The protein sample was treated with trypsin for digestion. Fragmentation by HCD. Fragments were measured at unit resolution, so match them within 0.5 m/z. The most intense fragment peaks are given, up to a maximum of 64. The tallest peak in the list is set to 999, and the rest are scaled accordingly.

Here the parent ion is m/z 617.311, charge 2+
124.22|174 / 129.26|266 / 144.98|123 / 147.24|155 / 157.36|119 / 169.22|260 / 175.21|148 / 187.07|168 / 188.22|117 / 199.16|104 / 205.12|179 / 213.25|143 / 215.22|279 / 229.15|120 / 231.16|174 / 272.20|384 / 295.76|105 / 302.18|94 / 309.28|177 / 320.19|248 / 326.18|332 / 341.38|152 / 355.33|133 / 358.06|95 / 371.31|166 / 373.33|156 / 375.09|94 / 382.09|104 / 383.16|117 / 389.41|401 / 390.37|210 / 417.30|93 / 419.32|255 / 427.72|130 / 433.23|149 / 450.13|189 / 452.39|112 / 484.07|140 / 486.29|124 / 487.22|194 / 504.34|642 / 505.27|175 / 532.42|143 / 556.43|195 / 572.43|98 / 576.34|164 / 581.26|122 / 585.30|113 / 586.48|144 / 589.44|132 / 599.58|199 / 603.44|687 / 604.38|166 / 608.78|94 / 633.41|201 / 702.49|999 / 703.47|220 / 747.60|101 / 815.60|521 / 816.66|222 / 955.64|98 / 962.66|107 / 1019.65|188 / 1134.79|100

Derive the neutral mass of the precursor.
Neutral mass = 2 × (m/z − 1.00728) = 1232.607 Da.

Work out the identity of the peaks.
147.24 y1, 504.34 y4, 603.44 y5, 702.49 y6, 815.60 y7, 962.66 y8, 1019.65 y9, 1134.79 y10, 215.22 b2, 272.20 b3, 419.32 b4, 532.42 b5, 129.26 y1-18, 373.33 y3-17, 505.27 y4 13C, 604.38 y5 13C, 703.47 y6 13C, 816.66 y7 13C

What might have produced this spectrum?
1. VDGM(ox)IVVNNEK	99%

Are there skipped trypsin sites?
There are none.